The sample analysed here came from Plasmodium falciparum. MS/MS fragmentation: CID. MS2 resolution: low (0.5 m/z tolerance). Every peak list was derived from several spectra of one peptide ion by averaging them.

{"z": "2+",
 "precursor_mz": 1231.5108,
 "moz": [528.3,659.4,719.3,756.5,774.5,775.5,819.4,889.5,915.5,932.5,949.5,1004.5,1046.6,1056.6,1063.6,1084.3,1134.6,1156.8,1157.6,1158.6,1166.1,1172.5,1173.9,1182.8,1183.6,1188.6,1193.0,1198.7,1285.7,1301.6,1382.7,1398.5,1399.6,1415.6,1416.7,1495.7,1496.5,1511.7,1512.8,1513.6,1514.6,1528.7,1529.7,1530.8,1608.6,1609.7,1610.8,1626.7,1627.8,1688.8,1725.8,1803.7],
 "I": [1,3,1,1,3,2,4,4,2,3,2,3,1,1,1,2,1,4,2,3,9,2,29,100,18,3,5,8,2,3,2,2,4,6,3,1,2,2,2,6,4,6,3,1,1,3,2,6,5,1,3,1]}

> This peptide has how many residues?
Residues: 20.

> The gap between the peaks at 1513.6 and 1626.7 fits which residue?
They sit 113.1 apart, and that matches leucine or isoleucine (L/I) (residue mass 113.1).

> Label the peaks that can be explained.
y5 at 659.4; y6 +D at 774.5; y7 +D at 889.5; y8 +D at 1004.5; y11 +NNS[Phospho] at 1399.6; y12 +N at 1513.6; y13 +L at 1626.7; y14 +V at 1725.8; b8 at 949.5; b19++ at 1158.6; y11-H3PO4 at 1301.6; y12-H3PO4 at 1415.6; y12-NH3 at 1496.5; y13-H3PO4 at 1528.7; y13-NH3 at 1609.7; y14-H3PO4 at 1627.8; b6-H2O at 719.3; b7-NH3 at 819.4; b8-NH3 at 932.5; prec-H3PO4++ at 1182.8; y6 isotope at 775.5; y12-H3PO4 isotope at 1416.7; y12 isotope at 1514.6; y13-H3PO4 isotope at 1529.7; y13-NH3 isotope at 1610.8

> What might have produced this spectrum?
YNSNEEVLNNNS[Phospho]DDDLYVHK
Assignment confidence: near certain, 99%

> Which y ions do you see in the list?
y5, y6, y7, y8, y11, y12, y13 and y14.

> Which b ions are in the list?
b8 and b19.

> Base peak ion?
Peak at m/z 1182.8, assigned prec-H3PO4++: the whole peptide after loss of phosphoric acid.